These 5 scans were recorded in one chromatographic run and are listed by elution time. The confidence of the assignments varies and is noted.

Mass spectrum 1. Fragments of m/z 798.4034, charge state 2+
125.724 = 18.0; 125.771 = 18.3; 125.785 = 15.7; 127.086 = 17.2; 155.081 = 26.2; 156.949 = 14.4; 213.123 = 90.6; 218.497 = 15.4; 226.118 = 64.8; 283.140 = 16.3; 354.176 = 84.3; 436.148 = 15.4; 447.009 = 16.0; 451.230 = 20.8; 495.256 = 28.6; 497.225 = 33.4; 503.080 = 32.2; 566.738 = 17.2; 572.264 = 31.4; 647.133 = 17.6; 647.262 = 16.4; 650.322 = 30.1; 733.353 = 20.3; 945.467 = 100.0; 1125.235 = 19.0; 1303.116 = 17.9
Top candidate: unassigned

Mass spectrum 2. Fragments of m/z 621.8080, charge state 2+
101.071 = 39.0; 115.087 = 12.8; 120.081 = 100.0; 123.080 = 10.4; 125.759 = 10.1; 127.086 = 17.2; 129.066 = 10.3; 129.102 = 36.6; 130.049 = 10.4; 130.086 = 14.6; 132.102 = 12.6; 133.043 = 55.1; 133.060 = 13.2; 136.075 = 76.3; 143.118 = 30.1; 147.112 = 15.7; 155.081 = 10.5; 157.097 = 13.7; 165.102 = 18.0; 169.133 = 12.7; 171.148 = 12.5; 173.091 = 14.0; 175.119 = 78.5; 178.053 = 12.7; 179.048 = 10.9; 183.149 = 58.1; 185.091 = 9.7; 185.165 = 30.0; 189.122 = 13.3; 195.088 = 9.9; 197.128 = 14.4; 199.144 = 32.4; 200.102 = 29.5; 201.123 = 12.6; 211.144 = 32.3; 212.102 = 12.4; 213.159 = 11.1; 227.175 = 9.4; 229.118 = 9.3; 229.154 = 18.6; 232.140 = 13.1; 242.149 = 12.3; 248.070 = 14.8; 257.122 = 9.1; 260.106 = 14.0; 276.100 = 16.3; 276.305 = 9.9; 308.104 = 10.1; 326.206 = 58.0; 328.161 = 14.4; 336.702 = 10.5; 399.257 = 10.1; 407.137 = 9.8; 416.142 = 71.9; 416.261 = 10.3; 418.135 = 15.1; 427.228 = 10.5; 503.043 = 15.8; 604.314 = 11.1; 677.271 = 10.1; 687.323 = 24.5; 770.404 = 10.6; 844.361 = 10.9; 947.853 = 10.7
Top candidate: AAGGAVC[+57.0215]EQPLGL
Probability correct: 85%
Runners-up: other (15%)
Peak annotations: y1 132.102, y2 189.122, y4 399.257, b3 200.102, b4 257.122, b5 328.161, b6 427.228, b9 844.361, a2 115.087, Q immonium 101.071, C(cam) immonium 133.043

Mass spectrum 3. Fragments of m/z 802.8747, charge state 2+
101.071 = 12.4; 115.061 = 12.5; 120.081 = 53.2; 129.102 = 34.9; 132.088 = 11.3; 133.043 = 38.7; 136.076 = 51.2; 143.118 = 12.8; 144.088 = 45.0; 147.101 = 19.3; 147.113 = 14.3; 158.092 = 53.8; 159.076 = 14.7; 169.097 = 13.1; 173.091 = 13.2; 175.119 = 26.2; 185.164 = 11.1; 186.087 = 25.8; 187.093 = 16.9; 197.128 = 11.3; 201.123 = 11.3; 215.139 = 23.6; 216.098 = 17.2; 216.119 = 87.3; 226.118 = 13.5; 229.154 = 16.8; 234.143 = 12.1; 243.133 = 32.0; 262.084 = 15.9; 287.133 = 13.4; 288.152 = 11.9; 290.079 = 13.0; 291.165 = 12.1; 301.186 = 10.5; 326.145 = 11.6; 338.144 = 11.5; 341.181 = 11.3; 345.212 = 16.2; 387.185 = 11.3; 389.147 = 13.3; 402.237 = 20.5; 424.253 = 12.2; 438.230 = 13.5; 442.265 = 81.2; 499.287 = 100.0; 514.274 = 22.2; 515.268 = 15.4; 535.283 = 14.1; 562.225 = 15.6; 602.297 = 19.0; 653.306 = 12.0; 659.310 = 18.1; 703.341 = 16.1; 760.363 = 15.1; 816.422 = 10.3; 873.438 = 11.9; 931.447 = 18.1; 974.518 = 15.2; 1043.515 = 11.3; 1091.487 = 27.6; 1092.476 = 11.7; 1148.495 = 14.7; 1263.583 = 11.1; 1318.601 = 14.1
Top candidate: unassigned

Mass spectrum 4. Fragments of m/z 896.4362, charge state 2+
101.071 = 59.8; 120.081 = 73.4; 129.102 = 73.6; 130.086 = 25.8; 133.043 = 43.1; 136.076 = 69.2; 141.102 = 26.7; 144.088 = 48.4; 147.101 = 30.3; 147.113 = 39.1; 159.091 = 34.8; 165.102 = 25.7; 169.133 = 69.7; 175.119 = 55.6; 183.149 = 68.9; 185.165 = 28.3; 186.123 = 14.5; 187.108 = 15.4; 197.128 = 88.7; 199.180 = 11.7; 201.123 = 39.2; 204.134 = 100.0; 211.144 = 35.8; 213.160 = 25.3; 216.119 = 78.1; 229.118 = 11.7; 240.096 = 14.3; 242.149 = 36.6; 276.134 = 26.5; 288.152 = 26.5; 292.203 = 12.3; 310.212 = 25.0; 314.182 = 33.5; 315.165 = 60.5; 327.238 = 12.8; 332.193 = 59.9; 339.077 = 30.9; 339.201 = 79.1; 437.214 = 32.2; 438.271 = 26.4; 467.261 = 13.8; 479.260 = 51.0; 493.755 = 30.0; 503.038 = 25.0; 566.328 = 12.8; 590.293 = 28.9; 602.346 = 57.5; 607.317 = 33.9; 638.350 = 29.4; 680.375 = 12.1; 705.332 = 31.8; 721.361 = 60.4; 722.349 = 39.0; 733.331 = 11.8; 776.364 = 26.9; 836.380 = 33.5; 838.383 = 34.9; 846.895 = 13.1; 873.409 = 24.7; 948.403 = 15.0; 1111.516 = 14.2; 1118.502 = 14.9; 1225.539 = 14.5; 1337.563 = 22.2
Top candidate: VPLQQN[+0.9840]FQDNQFQGK
Probability correct: 80%
Runners-up: VPLQQNFQDN[+0.9840]QFQGK (10%); VPLQQ[+0.9840]NFQDNQFQGK (5%)
Positional isomers that this scan does not fully resolve.
Peak annotations (top candidate): y1 147.113, y2 204.134, y3 332.193, y4 479.260, y5 607.317, y6 721.361, y7 836.380, y9 1111.516, y14^2+ 846.895, b2 197.128, b3 310.212, b4 438.271, b5 566.328, y1-18 129.102, y1-17 130.086, y2-18 186.123, y2-17 187.108, y3-18 314.182, y3-17 315.165, y5-17 590.293, y11-17 1337.563, y14-17^2+ 838.383, b3-18 292.203, a2 169.133, internal-PLQ 339.201, internal-PLQQ 467.261, Q immonium 101.071, F immonium 120.081

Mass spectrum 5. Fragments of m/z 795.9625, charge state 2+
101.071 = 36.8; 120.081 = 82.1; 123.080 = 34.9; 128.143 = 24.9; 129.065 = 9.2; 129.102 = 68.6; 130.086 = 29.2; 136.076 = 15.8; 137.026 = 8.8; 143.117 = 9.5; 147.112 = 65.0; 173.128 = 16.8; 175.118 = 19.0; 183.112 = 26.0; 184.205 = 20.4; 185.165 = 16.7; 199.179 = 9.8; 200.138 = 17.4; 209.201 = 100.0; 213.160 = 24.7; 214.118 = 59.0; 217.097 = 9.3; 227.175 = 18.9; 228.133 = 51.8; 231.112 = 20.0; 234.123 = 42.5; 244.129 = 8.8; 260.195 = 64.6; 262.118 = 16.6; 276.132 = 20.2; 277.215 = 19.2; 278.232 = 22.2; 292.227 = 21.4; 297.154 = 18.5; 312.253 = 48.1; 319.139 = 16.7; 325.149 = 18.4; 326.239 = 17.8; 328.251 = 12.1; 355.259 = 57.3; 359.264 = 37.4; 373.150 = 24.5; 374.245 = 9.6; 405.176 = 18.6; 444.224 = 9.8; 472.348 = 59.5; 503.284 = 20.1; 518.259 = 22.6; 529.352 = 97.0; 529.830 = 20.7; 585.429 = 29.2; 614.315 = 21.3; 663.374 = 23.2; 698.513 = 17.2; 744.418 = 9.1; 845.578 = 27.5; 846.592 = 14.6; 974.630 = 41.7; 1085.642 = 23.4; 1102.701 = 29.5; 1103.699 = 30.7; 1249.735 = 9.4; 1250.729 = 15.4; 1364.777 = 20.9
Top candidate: GAVNFQEFLILVIK
Probability correct: 99%
Peak annotations: y1 147.112, y2 260.195, y3 359.264, y4 472.348, y5 585.429, y6 698.513, y7 845.578, y8 974.630, y10 1249.735, b2 129.065, b3 228.133, y1-18 129.102, y1-17 130.086, y9-17 1085.642, b4-17 325.149, a2 101.071, a3 200.138, internal-FLI 374.245, internal-FQE 405.176, internal-EFLI 503.284, internal-QEFL 518.259, F immonium 120.081

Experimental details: Species in the dataset: Mycobacterium tuberculosis and Homo sapiens. Conditions of this sample: extract: FASP tryptic digest. Proteolytic enzyme: trypsin. Note that the data were acquired on Q Exactive with HCD fragmentation.